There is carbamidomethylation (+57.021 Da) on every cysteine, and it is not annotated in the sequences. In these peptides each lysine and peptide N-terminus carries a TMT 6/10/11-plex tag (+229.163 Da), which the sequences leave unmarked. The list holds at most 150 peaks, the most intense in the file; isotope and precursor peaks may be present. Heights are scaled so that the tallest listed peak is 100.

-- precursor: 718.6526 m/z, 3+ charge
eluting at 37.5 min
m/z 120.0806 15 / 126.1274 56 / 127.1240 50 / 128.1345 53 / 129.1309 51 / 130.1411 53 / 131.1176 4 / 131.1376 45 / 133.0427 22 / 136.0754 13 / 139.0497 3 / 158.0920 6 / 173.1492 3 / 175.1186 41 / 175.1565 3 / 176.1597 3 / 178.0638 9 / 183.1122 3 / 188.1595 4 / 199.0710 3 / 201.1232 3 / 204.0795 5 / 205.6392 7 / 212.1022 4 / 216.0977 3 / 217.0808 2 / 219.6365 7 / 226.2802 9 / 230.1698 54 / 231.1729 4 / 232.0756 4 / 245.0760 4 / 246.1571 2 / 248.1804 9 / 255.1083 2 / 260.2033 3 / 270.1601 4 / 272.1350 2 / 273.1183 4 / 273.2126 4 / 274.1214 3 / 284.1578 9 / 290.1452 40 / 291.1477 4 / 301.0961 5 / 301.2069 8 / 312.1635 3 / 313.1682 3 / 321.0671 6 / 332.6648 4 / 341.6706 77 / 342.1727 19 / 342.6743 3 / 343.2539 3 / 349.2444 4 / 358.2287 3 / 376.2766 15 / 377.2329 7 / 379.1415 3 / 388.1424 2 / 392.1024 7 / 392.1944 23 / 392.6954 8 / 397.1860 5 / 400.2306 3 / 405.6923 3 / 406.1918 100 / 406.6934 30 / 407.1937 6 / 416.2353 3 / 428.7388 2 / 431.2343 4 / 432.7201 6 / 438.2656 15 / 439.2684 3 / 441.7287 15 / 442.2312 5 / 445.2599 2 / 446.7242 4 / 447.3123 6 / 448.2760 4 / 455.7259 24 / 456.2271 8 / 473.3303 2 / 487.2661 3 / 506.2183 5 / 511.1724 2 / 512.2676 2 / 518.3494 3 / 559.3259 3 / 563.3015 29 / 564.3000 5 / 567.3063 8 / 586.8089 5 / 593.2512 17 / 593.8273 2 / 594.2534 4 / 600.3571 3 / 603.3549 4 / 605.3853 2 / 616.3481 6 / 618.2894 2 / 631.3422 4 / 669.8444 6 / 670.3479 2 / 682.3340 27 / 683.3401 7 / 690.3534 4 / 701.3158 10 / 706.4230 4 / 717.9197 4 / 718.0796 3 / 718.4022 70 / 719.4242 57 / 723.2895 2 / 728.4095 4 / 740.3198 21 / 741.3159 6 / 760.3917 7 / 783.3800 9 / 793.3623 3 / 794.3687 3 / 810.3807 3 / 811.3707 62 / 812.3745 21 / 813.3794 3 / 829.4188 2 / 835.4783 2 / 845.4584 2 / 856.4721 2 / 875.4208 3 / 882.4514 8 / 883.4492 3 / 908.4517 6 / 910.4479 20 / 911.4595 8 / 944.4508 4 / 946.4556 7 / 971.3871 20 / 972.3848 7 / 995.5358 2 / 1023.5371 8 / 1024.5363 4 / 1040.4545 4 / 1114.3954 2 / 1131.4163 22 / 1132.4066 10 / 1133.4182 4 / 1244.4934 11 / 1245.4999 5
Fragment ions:
| m/z | ion |
|---|---|
| 175.1186 | y1 |
| 290.1452 | y2 |
| 506.2183 | y4 |
| 593.2512 | y5 |
| 740.3198 | y6 |
| 971.3871 | y8 |
| 1131.4163 | y9 |
| 1244.4934 | y10 |
| 301.2069 | b1 |
| 438.2656 | b2 |
| 219.6365 | b2++ |
| 567.3063 | b3 |
| 284.1578 | b3++ |
| 682.3340 | b4 |
| 341.6706 | b4++ |
| 811.3707 | b5 |
| 406.1918 | b5++ |
| 910.4479 | b6 |
| 455.7259 | b6++ |
| 1023.5371 | b7 |
| 512.2676 | b7++ |
| 158.0920 | y1-NH3 |
| 272.1350 | y2-H2O |
| 273.1183 | y2-NH3 |
| 388.1424 | y3-NH3 |
| 723.2895 | y6-NH3 |
| 1114.3954 | y9-NH3 |
| 332.6648 | b4-H2O++ |
| 793.3623 | b5-H2O |
| 397.1860 | b5-H2O++ |
| 446.7242 | b6-H2O++ |
| 273.2126 | a1 |
| 783.3800 | a5 |
| 882.4514 | a6 |
| 995.5358 | a7 |
| 199.0710 | TD-H2O internal |
| 204.0795 | CA-CO internal |
| 217.0808 | TD internal |
| 232.0756 | CA internal |
| 245.0760 | ED internal |
| 274.1214 | LC internal |
| 321.0671 | CC internal |
| 379.1415 | CAF internal |
| 392.1024 | CCA internal |
| 407.1937 | AFST internal |
| 120.0806 | Imm-F |
| 133.0427 | Imm-C(cam) |
| 230.1698 | cleaved tag |
| 126.1274 | reporter |
| 127.1240 | reporter |
| 128.1345 | reporter |
| 129.1309 | reporter |
| 130.1411 | reporter |
| 131.1376 | reporter |
| 231.1729 | cleaved tag isotope |
| 291.1477 | y2 isotope |
| 342.1727 | b4++ isotope |
| 342.6743 | b4++ 2nd isotope |
| 406.6934 | b5++ isotope |
| 439.2684 | b2 isotope |
| 456.2271 | b6++ isotope |
| 594.2534 | y5 isotope |
| 683.3401 | b4 isotope |
| 812.3745 | b5 isotope |
| 813.3794 | b5 2nd isotope |
| 883.4492 | a6 isotope |
| 972.3848 | y8 isotope |
| 1024.5363 | b7 isotope |
| 1245.4999 | y10 isotope |
What it could be:
* AHEDEVLCCAFSTDDR (confident, 99%)
Modified residues: only the fixed ones | Chemical formula: C85[13C]4H137N24[15N]O33S2 | Calculated mass: 2152.9357 Da | Mass error: +0.1 ppm | Intensity explained: 69% | Protein: Apoptotic protease-activating factor 1 (APAF1, O14727) | Species: Homo sapiens | Precursor neutral mass: 2152.936 Da | Order not shown by the fragments: C9-A10, T13-D14

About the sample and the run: The analysed material came from Homo sapiens. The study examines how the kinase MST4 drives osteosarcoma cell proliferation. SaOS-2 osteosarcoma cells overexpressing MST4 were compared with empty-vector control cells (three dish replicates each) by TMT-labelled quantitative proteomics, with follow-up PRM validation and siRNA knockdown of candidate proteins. Peptides were generated by digestion with trypsin. Fragment spectra were generated by HCD and measured on Orbitrap Fusion.